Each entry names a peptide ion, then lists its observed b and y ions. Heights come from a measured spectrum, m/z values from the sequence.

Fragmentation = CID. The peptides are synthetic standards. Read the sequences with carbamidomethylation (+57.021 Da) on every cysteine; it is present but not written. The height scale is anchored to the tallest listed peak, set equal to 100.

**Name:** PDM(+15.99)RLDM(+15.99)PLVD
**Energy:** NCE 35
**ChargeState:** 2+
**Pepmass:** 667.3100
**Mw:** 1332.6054
Product m/z	Rel. Int.	annotation
233.113	1	y2
360.122	1	b3
443.250	15	y4
446.189	3	b7^2
494.715	7	b8^2
516.224	25	b4
551.257	67	b9^2
561.270	3	y9^2
590.285	11	y5
600.791	100	b10^2
618.784	2	y10^2
629.308	4	b5
744.334	14	b6
891.370	28	b7
1101.507	3	b9
1121.533	1	y9
$$$$

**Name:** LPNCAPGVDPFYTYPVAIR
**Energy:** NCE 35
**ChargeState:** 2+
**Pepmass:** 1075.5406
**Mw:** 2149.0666
Product m/z	Rel. Int.	annotation
359.240	1	y3
485.218	6	b4
555.361	15	y5
556.255	14	b5
613.832	1	y10^2
653.308	1	b6
671.346	2	y11^2
710.329	2	b7
718.425	9	y6
720.880	1	y12^2
749.390	1	y13^2
809.397	9	b8
819.472	8	y7
833.435	3	y15^2
913.451	3	y16^2
924.424	44	b9
970.472	6	y17^2
982.536	7	y8
1018.999	7	y18^2
1021.477	5	b10
1129.604	3	y9
1168.546	2	b11
1226.657	100	y10
1331.609	2	b12
1341.684	36	y11
1432.657	4	b13
1440.752	3	y12
1497.774	6	y13
1594.826	86	y14
1595.720	38	b14
1665.864	8	y15
1791.841	2	b16
1825.894	2	y16
1939.937	2	y17
1975.962	2	b18
$$$$

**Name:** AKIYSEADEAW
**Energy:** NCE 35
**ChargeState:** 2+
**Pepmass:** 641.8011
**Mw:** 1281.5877
Product m/z	Rel. Int.	annotation
200.139	2	b2
205.097	20	y1
276.134	12	y2
313.223	3	b3
382.203	1	b7^2
405.177	5	y3
439.716	2	b8^2
476.287	22	b4
504.238	4	b9^2
520.204	8	y4
539.756	35	b10^2
563.319	13	b5
591.241	15	y5
606.283	9	y10^2
692.361	16	b6
720.284	7	y6
763.398	16	b7
807.316	24	y7
878.425	11	b8
970.379	6	y8
1007.468	27	b9
1078.505	100	b10
1083.463	8	y9
$$$$

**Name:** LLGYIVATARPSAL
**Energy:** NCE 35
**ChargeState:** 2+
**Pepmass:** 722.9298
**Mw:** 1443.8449
Product m/z	Rel. Int.	annotation
227.175	2	b2
284.197	3	b3
290.171	1	y3
387.224	59	y4
447.260	15	b4
529.821	4	b10^2
543.325	34	y5
560.344	16	b5
614.362	31	y6
621.864	3	b12^2
657.382	18	b13^2
659.413	20	b6
715.410	21	y7
730.450	5	b7
786.447	52	y8
831.497	8	b8
885.515	61	y9
902.535	13	b9
998.599	26	y10
1058.636	100	b10
1161.663	2	y11
1218.684	9	y12
$$$$

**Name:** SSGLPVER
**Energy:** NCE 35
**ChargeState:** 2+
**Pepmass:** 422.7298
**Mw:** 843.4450
Product m/z	Rel. Int.	annotation
175.119	9	y1
232.093	7	b3
250.645	3	y4^2
345.177	46	b4
379.214	2	y7^2
403.230	1	y3
500.283	100	y4
613.367	2	y5
670.388	22	y6
$$$$

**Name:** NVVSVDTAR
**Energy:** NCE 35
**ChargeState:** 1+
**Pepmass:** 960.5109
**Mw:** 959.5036
Product m/z	Rel. Int.	annotation
313.187	10	b3
347.204	100	y3
400.219	6	b4
462.231	15	y4
499.287	3	b5
561.299	7	y5
614.314	7	b6
648.331	9	y6
715.362	3	b7
747.400	8	y7
786.399	5	b8
846.468	7	y8
$$$$